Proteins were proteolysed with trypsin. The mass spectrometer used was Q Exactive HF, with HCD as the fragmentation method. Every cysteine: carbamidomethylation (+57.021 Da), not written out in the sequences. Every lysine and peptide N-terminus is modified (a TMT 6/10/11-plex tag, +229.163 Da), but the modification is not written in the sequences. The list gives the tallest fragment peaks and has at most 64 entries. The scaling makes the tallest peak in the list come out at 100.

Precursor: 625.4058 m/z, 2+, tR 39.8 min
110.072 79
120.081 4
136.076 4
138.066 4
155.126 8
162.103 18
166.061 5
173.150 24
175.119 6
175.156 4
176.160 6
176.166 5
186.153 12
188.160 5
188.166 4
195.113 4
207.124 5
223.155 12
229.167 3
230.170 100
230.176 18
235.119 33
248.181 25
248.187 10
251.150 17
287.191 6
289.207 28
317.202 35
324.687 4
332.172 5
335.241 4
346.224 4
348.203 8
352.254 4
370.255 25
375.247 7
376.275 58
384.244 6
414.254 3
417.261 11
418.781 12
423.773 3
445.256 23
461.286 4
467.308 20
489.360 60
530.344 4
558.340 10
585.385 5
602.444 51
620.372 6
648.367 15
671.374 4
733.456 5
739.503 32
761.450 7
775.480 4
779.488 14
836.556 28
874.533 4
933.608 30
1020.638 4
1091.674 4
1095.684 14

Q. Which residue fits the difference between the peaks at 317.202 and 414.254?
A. The gap amounts to 97.052; the matching residue is proline (P) at residue mass 97.053.

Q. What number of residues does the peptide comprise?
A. Residues: 7.

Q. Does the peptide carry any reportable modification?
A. None to report.

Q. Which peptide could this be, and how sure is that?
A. SPPHLIK (almost certain, 99%)

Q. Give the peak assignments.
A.
Imm-H 110.072
int PP 195.113
int PH-CO 207.124
int HL-CO 223.155
intact tag 230.170
int PH 235.119
int HL 251.150
a1 289.207
b1 317.202
b4++ 324.687
int PPH 332.172
int PHL 348.203
y4++ 370.255
y1 376.275
b2 414.254
y5++ 418.781
int PPHL 445.256
int PHLI 461.286
y6++ 467.308
y2 489.360
int PPHLI 558.340
y3 602.444
a4 620.372
b4 648.367
a5 733.456
y4 739.503
b5 761.450
y5 836.556
b6 874.533
y6 933.608

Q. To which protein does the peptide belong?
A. Polypeptide N-acetylgalactosaminyltransferase 5 (GALNT5, Q7Z7M9), residues 523 to 529; it is shared, with other genes numbering 1.

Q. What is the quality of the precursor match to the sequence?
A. Theoretical m/z 625.4053; mass error +0.8 ppm.